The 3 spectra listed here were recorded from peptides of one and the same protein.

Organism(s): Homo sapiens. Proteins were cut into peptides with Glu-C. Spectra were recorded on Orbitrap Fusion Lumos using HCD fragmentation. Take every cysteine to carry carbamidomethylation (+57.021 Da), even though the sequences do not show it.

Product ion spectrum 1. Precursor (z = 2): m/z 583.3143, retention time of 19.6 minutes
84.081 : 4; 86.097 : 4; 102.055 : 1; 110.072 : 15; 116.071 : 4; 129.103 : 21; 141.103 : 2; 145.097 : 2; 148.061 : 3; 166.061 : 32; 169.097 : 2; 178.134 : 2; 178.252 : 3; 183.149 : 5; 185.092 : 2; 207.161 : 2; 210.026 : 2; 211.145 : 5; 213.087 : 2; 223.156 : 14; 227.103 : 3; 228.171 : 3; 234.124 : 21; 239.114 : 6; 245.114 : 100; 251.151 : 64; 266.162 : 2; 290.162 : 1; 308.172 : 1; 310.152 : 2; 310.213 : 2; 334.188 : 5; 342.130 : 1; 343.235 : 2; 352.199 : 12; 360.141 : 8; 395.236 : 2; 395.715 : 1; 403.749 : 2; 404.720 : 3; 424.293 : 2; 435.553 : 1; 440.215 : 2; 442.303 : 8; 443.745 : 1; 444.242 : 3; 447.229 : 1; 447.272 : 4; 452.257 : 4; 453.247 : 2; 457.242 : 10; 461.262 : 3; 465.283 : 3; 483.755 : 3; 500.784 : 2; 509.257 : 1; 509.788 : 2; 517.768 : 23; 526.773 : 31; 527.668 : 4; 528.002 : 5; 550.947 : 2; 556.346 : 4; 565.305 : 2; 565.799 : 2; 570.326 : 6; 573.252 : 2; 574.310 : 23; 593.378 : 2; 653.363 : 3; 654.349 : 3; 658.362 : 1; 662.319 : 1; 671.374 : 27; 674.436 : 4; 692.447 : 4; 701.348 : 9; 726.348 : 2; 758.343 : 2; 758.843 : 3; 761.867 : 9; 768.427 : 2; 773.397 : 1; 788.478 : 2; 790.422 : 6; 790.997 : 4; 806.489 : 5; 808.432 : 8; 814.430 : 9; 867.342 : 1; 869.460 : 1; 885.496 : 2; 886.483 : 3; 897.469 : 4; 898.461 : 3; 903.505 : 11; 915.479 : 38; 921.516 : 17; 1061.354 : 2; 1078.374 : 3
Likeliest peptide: IHTIKVNDPE - secure
Interpreted peaks: 84.081 [imm. K-NH3]; 86.097 [imm. L/I]; 102.055 [imm. E]; 110.072 [imm. H]; 148.061 [y1]; 185.092 [internal DP-CO]; 213.087 [internal DP]; 223.156 [a2]; 227.103 [y2-H2O]; 228.171 [internal KV]; 239.114 [internal HT]; 245.114 [y2]; 251.151 [b2]; 334.188 [b3-H2O]; 342.130 [y3-H2O]; 343.235 [internal TIK]; 352.199 [b3]; 360.141 [y3]; 395.236 [b7-NH3 2+]; 403.749 [b7 2+]; 442.303 [internal TIKV]; 447.272 [b4-H2O]; 452.257 [b8-H2O 2+]; 457.242 [internal KVND]; 461.262 [b8 2+]; 465.283 [b4]; 500.784 [b9-H2O 2+]; 509.788 [b9 2+]; 517.768 [y9-H2O 2+]; 526.773 [y9 2+]; 573.252 [y5]; 574.310 [parent-H2O 2+]; 593.378 [b5]; 674.436 [b6-H2O]; 692.447 [b6]; 701.348 [y6]; 788.478 [b7-H2O]; 806.489 [b7]; 814.430 [y7]; 897.469 [y8-H2O]; 898.461 [y8-NH3]; 903.505 [b8-H2O]; 915.479 [y8]; 921.516 [b8]

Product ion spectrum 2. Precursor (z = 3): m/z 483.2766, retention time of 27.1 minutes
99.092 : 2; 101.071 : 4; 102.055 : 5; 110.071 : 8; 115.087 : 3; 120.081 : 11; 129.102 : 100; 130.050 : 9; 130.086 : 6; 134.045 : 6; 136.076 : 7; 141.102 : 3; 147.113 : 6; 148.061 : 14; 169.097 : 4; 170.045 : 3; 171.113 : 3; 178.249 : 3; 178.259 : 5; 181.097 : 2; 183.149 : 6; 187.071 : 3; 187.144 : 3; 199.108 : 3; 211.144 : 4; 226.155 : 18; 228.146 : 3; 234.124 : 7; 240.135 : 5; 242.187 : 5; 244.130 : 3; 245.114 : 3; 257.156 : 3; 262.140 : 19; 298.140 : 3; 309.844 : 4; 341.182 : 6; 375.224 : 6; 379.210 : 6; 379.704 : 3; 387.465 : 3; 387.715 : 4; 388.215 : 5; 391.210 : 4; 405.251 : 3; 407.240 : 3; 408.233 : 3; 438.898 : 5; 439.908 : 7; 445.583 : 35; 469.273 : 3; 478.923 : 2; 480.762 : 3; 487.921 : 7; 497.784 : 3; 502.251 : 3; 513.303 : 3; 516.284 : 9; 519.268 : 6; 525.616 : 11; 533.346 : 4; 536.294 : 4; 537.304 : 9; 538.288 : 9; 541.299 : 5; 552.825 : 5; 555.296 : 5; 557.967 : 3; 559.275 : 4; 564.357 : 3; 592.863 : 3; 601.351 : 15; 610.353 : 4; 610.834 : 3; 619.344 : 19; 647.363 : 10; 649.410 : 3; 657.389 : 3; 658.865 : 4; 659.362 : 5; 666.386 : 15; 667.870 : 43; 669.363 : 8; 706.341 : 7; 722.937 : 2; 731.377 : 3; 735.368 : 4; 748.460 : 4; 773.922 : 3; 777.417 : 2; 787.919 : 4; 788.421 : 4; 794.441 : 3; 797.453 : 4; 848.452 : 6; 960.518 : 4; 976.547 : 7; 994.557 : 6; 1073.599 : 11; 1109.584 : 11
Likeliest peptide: IPKDSLQKYLKD - secure
Interpreted peaks: 101.071 [imm. Q]; 134.045 [y1]; 136.076 [imm. Y]; 183.149 [a2]; 211.144 [b2]; 244.130 [y2-H2O]; 245.114 [y2-NH3]; 262.140 [y2]; 341.182 [internal PKD]; 375.224 [y3]; 405.251 [internal KYL]; 445.583 [y11 3+]; 497.784 [y8 2+]; 513.303 [a5]; 533.346 [internal KYLK]; 537.304 [b9 2+]; 538.288 [y4]; 541.299 [b5]; 555.296 [y9 2+]; 610.834 [y10-NH3 2+]; 619.344 [y10 2+]; 658.865 [y11-H2O 2+]; 659.362 [y11-NH3 2+]; 666.386 [y5]; 667.870 [y11 2+]; 777.417 [y6-NH3]; 794.441 [y6]; 976.547 [y8-H2O]; 994.557 [y8]; 1073.599 [b9]; 1109.584 [y9]

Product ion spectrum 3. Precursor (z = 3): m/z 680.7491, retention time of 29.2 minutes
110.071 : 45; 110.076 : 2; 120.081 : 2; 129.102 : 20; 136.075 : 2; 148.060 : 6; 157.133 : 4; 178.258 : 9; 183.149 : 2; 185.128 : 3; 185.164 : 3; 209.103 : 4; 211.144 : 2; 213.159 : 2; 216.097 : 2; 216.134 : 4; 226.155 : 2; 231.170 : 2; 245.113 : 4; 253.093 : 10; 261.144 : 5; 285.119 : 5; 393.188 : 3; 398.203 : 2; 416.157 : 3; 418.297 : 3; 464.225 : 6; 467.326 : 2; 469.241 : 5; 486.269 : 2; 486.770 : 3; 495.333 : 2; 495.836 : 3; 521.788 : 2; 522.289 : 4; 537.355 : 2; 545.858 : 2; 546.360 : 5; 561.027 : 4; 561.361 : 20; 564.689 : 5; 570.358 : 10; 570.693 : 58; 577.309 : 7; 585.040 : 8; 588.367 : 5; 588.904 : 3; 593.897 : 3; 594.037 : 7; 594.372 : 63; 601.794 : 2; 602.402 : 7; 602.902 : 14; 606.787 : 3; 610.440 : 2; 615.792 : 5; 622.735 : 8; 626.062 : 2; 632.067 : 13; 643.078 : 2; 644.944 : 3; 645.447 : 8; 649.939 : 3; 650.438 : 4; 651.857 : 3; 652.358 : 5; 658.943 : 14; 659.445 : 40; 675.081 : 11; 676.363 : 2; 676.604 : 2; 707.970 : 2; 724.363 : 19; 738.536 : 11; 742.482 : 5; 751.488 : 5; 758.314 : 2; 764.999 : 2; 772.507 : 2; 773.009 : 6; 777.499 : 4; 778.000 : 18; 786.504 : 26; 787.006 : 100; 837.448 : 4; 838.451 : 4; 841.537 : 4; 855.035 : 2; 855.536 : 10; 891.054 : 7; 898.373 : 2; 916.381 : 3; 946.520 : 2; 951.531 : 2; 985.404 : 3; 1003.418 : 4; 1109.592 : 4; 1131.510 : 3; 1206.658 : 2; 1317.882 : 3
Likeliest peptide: LVLRKKPPGTLLPSAHAIE - secure
Interpreted peaks: 110.071 [imm. H]; 148.060 [y1]; 185.164 [a2]; 213.159 [b2]; 261.144 [y2]; 393.188 [internal PSAH]; 418.297 [b7 2+]; 464.225 [internal PSAHA]; 469.241 [y4]; 495.333 [b9 2+]; 545.858 [b10 2+]; 577.309 [internal PSAHAI]; 602.402 [b11 2+]; 610.440 [b5]; 649.939 [b12-H2O 2+]; 651.857 [y13 2+]; 658.943 [b12 2+]; 675.081 [parent-NH3 3+]; 724.363 [y7]; 738.536 [b6]; 777.499 [b15-H2O 2+]; 786.504 [b15 2+]; 837.448 [y8]; 838.451 [y8 13C]; 855.035 [b16 2+]

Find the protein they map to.
Acyl-CoA dehydrogenase family member 10 (ACAD10, Q6JQN1).

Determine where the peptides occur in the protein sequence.
IHTIKVNDPE (226-235), IPKDSLQKYLKD (265-276), LVLRKKPPGTLLPSAHAIE (309-327).

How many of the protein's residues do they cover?
The sequence coverage is 41 of 1059 residues, equal to 4%.